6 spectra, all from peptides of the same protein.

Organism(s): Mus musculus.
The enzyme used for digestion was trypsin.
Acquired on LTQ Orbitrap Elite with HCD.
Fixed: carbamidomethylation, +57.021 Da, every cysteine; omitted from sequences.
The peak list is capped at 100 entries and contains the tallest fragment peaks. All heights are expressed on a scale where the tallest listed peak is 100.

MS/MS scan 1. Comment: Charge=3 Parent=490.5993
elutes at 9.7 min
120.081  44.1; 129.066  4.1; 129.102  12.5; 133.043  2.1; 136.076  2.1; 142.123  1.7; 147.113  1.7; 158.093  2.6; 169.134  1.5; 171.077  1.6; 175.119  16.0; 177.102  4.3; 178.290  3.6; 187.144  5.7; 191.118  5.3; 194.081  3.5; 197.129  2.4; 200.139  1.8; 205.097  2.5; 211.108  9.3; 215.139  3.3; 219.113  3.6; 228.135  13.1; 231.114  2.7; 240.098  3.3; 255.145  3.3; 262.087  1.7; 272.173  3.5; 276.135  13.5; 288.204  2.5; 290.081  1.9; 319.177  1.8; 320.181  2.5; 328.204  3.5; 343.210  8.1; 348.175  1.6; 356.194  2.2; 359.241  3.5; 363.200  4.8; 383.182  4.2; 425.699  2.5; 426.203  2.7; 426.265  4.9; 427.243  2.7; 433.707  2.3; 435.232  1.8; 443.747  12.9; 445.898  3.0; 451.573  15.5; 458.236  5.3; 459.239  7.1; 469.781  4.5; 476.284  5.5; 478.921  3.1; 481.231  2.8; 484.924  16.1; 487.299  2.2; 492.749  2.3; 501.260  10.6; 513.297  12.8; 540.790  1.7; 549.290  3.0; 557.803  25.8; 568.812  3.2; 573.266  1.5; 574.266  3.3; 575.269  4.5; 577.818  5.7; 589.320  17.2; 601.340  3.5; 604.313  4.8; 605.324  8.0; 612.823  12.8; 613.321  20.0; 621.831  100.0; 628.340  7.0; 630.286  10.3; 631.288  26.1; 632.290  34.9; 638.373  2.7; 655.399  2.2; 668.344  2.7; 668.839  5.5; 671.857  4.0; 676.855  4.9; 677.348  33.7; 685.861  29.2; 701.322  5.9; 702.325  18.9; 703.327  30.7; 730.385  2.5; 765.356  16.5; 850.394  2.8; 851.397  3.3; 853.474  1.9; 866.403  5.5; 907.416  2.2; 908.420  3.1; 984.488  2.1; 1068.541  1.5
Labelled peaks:
621.831 → y10 2+
677.348 → y11-NH3 2+
685.861 → y11 2+
557.803 → y9 2+
613.321 → y10-NH3 2+
484.924 → parent-NH3 3+
175.119 → y1
228.135 → b2
443.747 → y7 2+
612.823 → y10-H2O 2+
501.260 → y8 2+
211.108 → b2-NH3
676.855 → y11-H2O 2+
601.340 → y5
359.241 → y3
549.290 → y9-NH3 2+
158.093 → y1-NH3
288.204 → y2
730.385 → y6
492.749 → y8-NH3 2+
356.194 → b3
487.299 → y4
984.488 → y8-NH3
200.139 → a2
435.232 → b7 2+
Plausible peptides:
1. VQQLDRENQALR (confidence 99%)

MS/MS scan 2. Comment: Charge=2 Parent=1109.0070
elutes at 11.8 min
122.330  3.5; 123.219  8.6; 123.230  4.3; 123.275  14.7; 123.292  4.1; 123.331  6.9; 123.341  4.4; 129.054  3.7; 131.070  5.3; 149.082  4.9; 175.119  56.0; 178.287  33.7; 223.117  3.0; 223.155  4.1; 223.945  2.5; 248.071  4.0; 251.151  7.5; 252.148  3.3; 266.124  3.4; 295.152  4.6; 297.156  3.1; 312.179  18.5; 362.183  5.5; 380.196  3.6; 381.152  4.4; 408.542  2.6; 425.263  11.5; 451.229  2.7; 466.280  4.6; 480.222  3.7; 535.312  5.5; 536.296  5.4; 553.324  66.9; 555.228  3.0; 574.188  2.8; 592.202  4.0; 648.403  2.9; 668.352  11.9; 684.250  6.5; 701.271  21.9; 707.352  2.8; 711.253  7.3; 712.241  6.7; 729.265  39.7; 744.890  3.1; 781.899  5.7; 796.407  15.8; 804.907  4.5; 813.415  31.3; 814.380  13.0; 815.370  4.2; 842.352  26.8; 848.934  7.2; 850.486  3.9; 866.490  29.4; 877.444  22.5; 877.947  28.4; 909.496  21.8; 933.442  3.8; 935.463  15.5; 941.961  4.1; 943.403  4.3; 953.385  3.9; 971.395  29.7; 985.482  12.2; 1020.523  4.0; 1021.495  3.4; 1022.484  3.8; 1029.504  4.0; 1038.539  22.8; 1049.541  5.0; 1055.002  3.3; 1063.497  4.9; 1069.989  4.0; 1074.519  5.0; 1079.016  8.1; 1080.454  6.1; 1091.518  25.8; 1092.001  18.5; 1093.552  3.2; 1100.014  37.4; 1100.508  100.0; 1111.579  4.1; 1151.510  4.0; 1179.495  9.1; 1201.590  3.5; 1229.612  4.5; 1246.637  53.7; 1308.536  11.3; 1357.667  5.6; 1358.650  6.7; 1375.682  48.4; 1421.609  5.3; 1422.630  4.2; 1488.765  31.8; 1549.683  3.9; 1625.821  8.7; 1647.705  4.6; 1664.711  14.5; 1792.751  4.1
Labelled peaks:
1100.508 → parent-NH3 2+
553.324 → y4
175.119 → y1
1246.637 → y10
1375.682 → y11
729.265 → b7
1100.014 → parent-H2O 2+
1488.765 → y12
813.415 → y13 2+
971.395 → b9
877.947 → y15 2+ isotope
842.352 → b8
1038.539 → y8
877.444 → y15 2+
701.271 → a7
909.496 → y7
312.179 → y2
796.407 → y6
1664.711 → b15
985.482 → y17 2+
668.352 → y5
425.263 → y3
1308.536 → b12
1179.495 → b11
1625.821 → y13
251.151 → HL internal
711.253 → b7-H2O
848.934 → y14 2+
1358.650 → y11-NH3
1357.667 → y11-H2O
362.183 → HLE-H2O internal
535.312 → y4-H2O
536.296 → y4-NH3
1421.609 → b13
295.152 → y2-NH3
1229.612 → y10-NH3
804.907 → y13-NH3 2+
943.403 → a9
223.155 → HL-CO internal
941.961 → y16 2+
1792.751 → b16
592.202 → b6
1020.523 → y8-H2O
248.071 → b2
953.385 → b9-H2O
1549.683 → b14
380.196 → HLE internal
266.124 → GAH internal
744.890 → y12 2+
451.229 → AHLE internal
Plausible peptides:
1. CSSEGAHLEHAELQDQLHR (confidence 99%)

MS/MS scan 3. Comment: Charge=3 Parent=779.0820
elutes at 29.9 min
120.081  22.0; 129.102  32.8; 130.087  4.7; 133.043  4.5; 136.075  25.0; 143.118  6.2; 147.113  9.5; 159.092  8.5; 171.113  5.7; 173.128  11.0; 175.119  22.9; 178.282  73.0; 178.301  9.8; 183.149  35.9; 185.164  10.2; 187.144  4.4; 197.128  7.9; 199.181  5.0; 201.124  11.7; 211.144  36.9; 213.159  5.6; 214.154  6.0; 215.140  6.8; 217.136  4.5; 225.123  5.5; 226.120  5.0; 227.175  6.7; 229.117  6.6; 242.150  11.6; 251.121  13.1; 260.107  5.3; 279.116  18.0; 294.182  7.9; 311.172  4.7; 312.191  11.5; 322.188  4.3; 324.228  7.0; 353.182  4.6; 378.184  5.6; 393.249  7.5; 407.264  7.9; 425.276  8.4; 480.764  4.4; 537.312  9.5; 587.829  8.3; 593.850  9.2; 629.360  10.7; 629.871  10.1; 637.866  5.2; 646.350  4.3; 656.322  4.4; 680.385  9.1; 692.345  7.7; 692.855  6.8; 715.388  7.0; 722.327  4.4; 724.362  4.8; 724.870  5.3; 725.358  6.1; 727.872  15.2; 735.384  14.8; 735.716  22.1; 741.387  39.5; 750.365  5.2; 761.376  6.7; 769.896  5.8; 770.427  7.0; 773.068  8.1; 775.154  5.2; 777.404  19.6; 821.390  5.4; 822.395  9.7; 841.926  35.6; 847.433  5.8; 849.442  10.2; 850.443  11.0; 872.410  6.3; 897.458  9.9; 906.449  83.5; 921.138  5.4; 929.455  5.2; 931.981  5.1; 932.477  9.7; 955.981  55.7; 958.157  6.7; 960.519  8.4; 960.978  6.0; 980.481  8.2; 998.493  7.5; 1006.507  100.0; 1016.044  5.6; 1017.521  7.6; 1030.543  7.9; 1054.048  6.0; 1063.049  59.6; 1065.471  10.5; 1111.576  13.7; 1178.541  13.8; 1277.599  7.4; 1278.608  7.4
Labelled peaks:
1006.507 → y18 2+
906.449 → y16 2+
1063.049 → y19 2+
955.981 → y17 2+
741.387 → y20 3+
211.144 → b2
183.149 → a2
841.926 → y15 2+
175.119 → y1
120.081 → immonium F
777.404 → y14 2+
727.872 → y13 2+
1111.576 → y20 2+
201.124 → TV internal
312.191 → PLT internal
173.128 → TV-CO internal
425.276 → b4
197.128 → LT-H2O internal
407.264 → b4-H2O
294.182 → PLT-H2O internal
324.228 → b3
215.140 → LT internal
229.117 → VE internal
143.118 → VA-CO internal
1054.048 → y19-H2O 2+
171.113 → VA internal
187.144 → LT-CO internal
646.350 → y5-NH3
Plausible peptides:
1. LPLTVEEVASFGEGSRELFVR (confidence 99%)

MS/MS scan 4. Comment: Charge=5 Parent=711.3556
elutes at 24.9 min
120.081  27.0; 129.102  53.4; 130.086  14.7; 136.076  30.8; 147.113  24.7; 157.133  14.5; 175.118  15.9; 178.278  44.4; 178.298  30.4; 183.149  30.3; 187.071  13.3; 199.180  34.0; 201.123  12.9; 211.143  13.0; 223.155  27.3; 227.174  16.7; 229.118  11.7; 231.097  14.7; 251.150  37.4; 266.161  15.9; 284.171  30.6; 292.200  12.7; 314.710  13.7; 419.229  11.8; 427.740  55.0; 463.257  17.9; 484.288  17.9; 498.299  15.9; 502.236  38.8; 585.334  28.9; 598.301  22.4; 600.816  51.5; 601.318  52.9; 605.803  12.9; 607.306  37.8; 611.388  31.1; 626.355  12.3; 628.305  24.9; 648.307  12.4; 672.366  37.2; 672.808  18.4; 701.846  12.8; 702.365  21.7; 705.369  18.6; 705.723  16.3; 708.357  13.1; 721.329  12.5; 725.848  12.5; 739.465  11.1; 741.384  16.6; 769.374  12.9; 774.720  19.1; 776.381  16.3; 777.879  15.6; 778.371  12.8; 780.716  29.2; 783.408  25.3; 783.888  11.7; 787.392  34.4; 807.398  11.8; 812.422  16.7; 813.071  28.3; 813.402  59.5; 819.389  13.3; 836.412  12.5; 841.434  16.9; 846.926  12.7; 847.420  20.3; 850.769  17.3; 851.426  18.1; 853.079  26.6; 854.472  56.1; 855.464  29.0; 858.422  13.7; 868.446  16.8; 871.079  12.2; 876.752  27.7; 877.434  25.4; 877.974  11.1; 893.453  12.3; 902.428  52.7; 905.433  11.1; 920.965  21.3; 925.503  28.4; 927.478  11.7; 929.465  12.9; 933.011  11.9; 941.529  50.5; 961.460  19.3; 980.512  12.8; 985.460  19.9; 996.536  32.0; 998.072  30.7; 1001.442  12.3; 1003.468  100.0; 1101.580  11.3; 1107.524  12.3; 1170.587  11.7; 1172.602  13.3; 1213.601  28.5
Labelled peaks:
1003.468 → y9
813.402 → b22 3+ isotope
854.472 → b7
427.740 → b7 2+
129.102 → y1-H2O
902.428 → y8
502.236 → y9 2+
607.306 → y11 2+
251.150 → LH internal
672.366 → y6
787.392 → y7
199.180 → a2
996.536 → b9
611.388 → b5
284.171 → y2
183.149 → PI-CO internal
780.716 → b21 3+
585.334 → y5
1213.601 → y11
925.503 → b8
813.071 → b22 3+
876.752 → y24 3+
223.155 → LH-CO internal
120.081 → immonium F
853.079 → y23 3+
147.113 → y1
598.301 → y11-H2O 2+
985.460 → y9-H2O
705.369 → b13-NH3 2+
484.288 → y4
463.257 → b8 2+
850.769 → b23 3+
227.174 → b2
776.381 → y21 3+
498.299 → b4
266.161 → y2-H2O
130.086 → y1-NH3
231.097 → TE internal
187.071 → DA internal
819.389 → y22 3+
211.143 → PI internal
201.123 → LS internal
769.374 → y7-H2O
846.926 → b15 2+
1107.524 → y20 2+
419.229 → b7-NH3 2+
229.118 → DL internal
1170.587 → b21 2+
Plausible peptides:
1. IIRDLQDAATELSHEFKEGGEPITDDSTSLHK (confidence 99%)

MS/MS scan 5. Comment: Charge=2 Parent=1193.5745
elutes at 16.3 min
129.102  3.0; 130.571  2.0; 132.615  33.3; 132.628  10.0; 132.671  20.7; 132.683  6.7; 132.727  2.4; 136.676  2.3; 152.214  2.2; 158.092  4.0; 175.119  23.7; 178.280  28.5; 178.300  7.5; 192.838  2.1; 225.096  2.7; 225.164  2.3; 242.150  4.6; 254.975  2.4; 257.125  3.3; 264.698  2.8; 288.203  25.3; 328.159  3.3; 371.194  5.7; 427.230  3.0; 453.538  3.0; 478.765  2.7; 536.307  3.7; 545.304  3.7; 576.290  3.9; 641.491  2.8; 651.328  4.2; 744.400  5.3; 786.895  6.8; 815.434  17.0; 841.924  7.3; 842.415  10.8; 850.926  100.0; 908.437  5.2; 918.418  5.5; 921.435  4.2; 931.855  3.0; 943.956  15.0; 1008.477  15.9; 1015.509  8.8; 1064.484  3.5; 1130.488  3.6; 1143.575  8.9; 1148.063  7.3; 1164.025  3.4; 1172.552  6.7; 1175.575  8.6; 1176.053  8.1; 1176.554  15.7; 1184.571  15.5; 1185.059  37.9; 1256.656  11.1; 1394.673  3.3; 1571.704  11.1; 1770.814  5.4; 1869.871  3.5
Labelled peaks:
850.926 → y14 2+
1185.059 → parent-NH3 2+
288.203 → y2
175.119 → y1
815.434 → y7
1008.477 → y17 2+
1184.571 → parent-H2O 2+
943.956 → y16 2+
1256.656 → y11
1571.704 → b13
842.415 → y14-NH3 2+
1143.575 → y10
1015.509 → y9
841.924 → y14-H2O 2+
786.895 → y13 2+
371.194 → b3
1770.814 → b15
744.400 → y6
908.437 → y15 2+
242.150 → b2
921.435 → b16 2+
158.092 → y1-NH3
545.304 → y4
1130.488 → b9
1869.871 → y16-NH3
1064.484 → y18-NH3 2+
328.159 → QAQ internal
Plausible peptides:
1. LQEEADQCRLQAEAQAQELR (confidence 99%)

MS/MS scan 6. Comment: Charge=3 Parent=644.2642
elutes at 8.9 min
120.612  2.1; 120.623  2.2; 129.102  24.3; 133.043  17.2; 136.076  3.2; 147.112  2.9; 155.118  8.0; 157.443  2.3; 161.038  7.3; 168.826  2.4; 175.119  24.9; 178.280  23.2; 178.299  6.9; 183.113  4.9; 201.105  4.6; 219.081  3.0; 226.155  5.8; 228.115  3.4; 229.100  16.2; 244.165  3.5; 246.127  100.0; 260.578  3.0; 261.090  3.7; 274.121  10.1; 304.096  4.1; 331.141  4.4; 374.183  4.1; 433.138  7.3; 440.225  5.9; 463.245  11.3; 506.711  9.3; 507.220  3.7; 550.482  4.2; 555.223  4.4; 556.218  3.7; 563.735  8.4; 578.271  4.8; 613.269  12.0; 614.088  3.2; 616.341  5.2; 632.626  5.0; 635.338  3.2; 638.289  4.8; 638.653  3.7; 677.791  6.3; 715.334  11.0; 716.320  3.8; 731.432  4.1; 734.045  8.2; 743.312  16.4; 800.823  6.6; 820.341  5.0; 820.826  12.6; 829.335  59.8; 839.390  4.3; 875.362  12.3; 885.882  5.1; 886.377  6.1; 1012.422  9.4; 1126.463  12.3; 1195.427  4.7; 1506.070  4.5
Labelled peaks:
246.127 → a2
829.335 → y13 2+
175.119 → y1
133.043 → a1
743.312 → y11 2+
820.826 → y13-NH3 2+
875.362 → y6
1126.463 → y8
613.269 → y9 2+
463.245 → y3
715.334 → y5
274.121 → b2
1012.422 → y7
506.711 → y7 2+
563.735 → y8 2+
433.138 → GDME internal
800.823 → y12 2+
677.791 → y10 2+
886.377 → y14 2+ isotope
885.882 → y14 2+
578.271 → y4
331.141 → b3
555.223 → y8-NH3 2+
304.096 → GDM internal
261.090 → ME internal
Plausible peptides:
1. CLGDMEVNHCHDCKR (confidence 99%)

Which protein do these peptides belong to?
FYVE and coiled-coil domain-containing protein 1 (Fyco1, Q8VDC1).

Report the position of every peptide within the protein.
IIRDLQDAATELSHEFKEGGEPITDDSTSLHK (13-44), VQQLDRENQALR (253-264), LQEEADQCRLQAEAQAQELR (676-695), CSSEGAHLEHAELQDQLHR (841-859), CLGDMEVNHCHDCKR (1129-1143), LPLTVEEVASFGEGSRELFVR (1309-1329).

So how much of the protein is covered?
119 of 1437 residues (8%).